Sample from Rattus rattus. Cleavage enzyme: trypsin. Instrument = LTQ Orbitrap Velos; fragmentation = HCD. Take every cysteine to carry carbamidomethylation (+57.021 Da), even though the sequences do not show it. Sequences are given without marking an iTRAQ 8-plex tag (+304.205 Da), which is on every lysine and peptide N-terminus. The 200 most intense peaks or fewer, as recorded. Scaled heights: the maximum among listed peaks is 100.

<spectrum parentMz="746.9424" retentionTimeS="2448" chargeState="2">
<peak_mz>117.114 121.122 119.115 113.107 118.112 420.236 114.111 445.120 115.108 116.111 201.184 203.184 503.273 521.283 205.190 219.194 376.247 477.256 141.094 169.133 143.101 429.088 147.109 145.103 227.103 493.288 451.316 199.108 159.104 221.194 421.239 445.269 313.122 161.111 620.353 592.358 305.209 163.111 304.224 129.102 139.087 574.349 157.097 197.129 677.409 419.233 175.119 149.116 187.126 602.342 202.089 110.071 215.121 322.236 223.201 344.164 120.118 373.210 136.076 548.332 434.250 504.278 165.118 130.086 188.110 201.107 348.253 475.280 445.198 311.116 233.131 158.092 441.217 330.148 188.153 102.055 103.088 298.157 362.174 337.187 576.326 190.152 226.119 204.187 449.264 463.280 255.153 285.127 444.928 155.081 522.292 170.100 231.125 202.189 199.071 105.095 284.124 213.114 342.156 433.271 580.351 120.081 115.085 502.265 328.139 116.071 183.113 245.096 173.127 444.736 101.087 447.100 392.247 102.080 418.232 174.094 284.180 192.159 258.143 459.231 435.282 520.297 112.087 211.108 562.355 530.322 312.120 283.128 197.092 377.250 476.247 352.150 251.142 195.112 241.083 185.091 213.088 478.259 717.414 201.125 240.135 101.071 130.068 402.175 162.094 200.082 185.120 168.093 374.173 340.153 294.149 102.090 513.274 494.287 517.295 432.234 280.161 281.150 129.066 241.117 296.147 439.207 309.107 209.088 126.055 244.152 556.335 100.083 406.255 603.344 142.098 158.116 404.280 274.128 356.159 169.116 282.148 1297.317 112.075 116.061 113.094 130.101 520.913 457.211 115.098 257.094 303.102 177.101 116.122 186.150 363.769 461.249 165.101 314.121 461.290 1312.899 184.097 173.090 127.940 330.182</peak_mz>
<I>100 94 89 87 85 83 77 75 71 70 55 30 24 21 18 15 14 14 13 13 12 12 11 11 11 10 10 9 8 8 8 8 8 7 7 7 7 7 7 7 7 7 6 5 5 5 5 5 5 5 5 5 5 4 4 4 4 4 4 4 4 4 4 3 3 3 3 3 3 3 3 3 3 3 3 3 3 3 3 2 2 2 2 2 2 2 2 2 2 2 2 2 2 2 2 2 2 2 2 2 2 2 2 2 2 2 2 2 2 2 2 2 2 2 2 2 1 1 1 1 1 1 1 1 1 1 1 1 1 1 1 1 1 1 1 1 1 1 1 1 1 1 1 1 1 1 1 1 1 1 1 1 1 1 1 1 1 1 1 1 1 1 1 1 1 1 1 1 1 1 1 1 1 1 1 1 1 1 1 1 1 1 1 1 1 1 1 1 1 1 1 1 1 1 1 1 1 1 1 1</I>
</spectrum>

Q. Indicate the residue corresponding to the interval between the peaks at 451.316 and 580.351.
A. Observed difference: 129.035. Matching residue: glutamate (E). Residue mass: 129.043.

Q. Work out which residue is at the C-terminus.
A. It is lysine (K).

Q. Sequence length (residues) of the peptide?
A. Residue count: 8.

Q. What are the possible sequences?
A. DTVPVPEK (prob. 99%)

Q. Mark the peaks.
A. 102.055 imm. E; 113.107 reporter ion; 114.111 reporter ion; 115.108 reporter ion; 116.111 reporter ion; 116.122 reporter ion; 117.114 reporter ion; 118.112 reporter ion; 119.115 reporter ion; 120.118 reporter ion; 121.122 reporter ion; 305.209 intact tag; 392.247 a1; 420.236 b1; 421.239 b1 iso1; 451.316 y1; 493.288 a2; 494.287 a2 iso1; 503.273 b2-H2O; 504.278 b2-H2O iso1; 521.283 b2; 522.292 b2 iso1; 562.355 y2-H2O; 580.351 y2; 592.358 a3; 602.342 b3-H2O; 603.344 b3-H2O iso1; 620.353 b3; 677.409 y3

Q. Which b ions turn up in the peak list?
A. b1, b2 and b3.

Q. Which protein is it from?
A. Protein CMSS1 (Cmss1, Q5FVR6, Rattus norvegicus), residues 37 to 44.